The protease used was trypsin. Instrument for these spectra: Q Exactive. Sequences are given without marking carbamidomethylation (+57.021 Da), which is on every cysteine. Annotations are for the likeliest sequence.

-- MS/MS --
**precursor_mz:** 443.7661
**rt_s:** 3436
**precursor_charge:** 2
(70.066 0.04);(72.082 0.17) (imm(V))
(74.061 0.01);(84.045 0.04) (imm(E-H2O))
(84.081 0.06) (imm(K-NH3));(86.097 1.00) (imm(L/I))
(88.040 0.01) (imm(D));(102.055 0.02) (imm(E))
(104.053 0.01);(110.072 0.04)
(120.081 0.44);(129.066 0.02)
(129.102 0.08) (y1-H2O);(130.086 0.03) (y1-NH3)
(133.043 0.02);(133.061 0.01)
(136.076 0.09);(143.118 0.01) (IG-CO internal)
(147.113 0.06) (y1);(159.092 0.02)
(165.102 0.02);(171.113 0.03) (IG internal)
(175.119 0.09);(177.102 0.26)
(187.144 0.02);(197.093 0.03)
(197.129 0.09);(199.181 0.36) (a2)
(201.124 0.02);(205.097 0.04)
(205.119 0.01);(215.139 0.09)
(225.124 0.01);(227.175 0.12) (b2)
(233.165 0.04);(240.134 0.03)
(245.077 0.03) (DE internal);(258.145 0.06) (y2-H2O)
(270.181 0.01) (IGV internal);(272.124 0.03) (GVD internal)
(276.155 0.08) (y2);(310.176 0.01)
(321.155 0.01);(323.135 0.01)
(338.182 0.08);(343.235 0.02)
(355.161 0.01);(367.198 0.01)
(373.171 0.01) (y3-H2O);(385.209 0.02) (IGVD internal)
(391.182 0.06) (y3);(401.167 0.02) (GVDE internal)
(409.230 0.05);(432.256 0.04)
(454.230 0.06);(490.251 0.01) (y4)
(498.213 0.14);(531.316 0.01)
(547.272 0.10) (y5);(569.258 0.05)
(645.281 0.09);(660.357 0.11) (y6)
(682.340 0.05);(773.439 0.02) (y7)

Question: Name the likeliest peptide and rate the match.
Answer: LLIGVDEK, probability 0.99